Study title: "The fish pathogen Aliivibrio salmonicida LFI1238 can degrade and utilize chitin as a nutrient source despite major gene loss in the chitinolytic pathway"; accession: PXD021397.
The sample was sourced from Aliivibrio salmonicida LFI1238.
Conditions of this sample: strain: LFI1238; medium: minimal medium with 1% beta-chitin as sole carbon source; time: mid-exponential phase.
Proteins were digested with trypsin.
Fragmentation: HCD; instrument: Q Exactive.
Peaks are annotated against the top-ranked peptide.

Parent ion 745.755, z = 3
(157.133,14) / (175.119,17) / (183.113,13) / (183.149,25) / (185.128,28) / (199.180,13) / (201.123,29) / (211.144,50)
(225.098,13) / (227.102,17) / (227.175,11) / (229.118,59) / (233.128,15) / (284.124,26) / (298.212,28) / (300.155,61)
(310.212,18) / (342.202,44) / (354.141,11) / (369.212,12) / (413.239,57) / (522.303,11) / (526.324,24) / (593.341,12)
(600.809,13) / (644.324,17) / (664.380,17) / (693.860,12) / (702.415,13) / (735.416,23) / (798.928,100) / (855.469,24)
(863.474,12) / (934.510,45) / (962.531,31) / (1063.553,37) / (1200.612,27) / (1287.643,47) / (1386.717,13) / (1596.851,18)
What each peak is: 798.928 (y15 2+), 300.155 (DLA internal), 229.118 (b2), 413.239 (b4), 211.144 (LP internal), 1287.643 (y12), 934.510 (y9), 342.202 (b3), 1063.553 (y10), 201.123 (a2), 298.212 (LAL internal), 185.128 (LA internal), 1200.612 (y11), 183.149 (LP-CO internal), 855.469 (y16 2+), 526.324 (b5), 735.416 (y7), 310.212 (PLV internal), 1596.851 (y15), 644.324 (y12 2+), 664.380 (y6), 175.119 (y1), 157.133 (LA-CO internal), 199.180 (LL-CO internal), 225.098 (SH internal), 600.809 (y11 2+), 1386.717 (y13), 863.474 (y8), 593.341 (y5), 693.860 (y13 2+), 522.303 (y4), 354.141 (SHE internal), 227.175 (LL internal)
Best hit: IDLALLPLVSHEAQAAATVFR
Posterior probability: 0.99
Monoisotopic mass: 2234.2423 Da | From protein: Membrane protein (VSAL_p840_72, B6ET43) | Residues: 94-114 | Neutral mass: 2234.243 Da | Order not fixed by the main ion series: I1-D2, P7-L8, T18-F20